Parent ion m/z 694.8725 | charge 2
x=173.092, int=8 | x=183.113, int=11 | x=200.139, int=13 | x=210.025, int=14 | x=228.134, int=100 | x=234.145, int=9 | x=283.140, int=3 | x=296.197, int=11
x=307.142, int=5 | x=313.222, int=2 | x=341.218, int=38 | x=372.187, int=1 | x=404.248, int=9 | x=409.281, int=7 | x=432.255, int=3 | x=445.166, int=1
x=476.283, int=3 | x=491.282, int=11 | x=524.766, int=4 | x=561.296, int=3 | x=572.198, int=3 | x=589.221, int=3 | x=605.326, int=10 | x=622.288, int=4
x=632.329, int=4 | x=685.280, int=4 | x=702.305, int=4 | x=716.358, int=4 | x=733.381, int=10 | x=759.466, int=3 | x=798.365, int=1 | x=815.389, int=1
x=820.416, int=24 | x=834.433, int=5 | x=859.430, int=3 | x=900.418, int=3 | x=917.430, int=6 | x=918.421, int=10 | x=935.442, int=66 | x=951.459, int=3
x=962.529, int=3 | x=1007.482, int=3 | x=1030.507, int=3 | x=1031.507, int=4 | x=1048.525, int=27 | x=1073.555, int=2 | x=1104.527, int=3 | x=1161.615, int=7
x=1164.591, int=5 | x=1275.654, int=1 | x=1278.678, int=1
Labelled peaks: 234.145 y2 +SK, 404.248 y4 +GI, 491.282 y5 +S, 605.326 y6 +N, 733.381 y7 +Q, 820.416 y8 +S, 935.442 y9 +N(deam), 1048.525 y10 +L, 524.766 y10^2+, 1161.615 y11 +L, 1275.654 y12 +N, 228.134 b2 +IN, 341.218 b3 +L, 716.358 y7-NH3, 917.430 y9-H2O, 918.421 y9-NH3, 1030.507 y10-H2O, 1031.507 y10-NH3, 200.139 a2, 313.222 a3, 372.187 NSGI internal, 445.166 N(deam)SQN internal
Suggested sequence: INLLN(deam)SQNSGISK
Confidence: confident, 99%
Calculated mass: 1387.7307 Da; Mass error: -0.2 ppm; Bond coverage: 10 of 12; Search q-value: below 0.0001; Protein match: Leucine-rich repeat-containing protein DDB_G0290503 isoform X1 (LOC106569441, A0ABM3CUI0); Location: 473-485; Organism: Salmo salar; Order not shown by the fragments: G10-I11, S12-K13

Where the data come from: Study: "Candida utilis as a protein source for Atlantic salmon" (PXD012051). This one is from Salmo salar. Experimental condition: material: blood plasma. Enzyme: trypsin. MS instrument: Q Exactive.